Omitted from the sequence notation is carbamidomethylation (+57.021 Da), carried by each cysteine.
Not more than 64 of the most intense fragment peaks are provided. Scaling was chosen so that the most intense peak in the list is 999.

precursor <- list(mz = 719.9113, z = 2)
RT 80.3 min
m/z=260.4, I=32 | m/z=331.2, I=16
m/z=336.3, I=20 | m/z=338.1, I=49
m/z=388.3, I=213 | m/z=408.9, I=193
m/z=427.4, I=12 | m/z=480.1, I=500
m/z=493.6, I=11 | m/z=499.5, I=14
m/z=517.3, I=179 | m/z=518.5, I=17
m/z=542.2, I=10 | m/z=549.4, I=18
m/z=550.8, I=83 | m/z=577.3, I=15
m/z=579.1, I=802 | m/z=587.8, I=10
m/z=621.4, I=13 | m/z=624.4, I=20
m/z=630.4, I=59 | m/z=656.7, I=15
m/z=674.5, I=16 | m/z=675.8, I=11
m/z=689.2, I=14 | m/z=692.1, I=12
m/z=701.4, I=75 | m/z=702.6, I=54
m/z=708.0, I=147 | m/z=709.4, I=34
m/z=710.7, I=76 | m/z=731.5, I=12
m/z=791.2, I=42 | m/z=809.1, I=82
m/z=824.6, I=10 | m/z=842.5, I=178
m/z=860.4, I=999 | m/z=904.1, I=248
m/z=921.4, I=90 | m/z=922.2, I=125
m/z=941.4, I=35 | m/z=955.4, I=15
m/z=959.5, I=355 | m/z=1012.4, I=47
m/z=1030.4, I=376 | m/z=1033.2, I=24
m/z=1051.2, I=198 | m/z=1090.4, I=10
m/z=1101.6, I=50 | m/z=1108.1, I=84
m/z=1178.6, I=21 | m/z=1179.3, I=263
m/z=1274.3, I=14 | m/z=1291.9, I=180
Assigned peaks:
388.3  y4
517.3  y5
630.4  y6
860.4  y8
959.5  y9
1030.4  y10
1101.6  y11
338.1  b3
408.9  b4
480.1  b5
579.1  b6
708.0  b7
809.1  b8
922.2  b9
1051.2  b10
1108.1  b11
1179.3  b12
941.4  y9-H2O
1012.4  y10-H2O
791.2  b8-H2O
1033.2  b10-H2O
710.7  precursor-H2O++
Best match: (pyro)-QLLAAVETLEGALK, 0.80 / (pyro)-QILAAVETLEGALK, 0.15
The sequence fits with Ile and with Leu.
Observed mass: 1437.808 Da

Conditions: The sample was sourced from Oryza sativa. Conditions of this sample: material: undifferentiated cultured cells; extract: tryptic digest; fraction: SCX flow-through. Proteolysis: trypsin. The peptide ions were fragmented by CID; the mass spectrometer was LTQ Orbitrap. The fragment scans are low resolution (about ±0.5 m/z).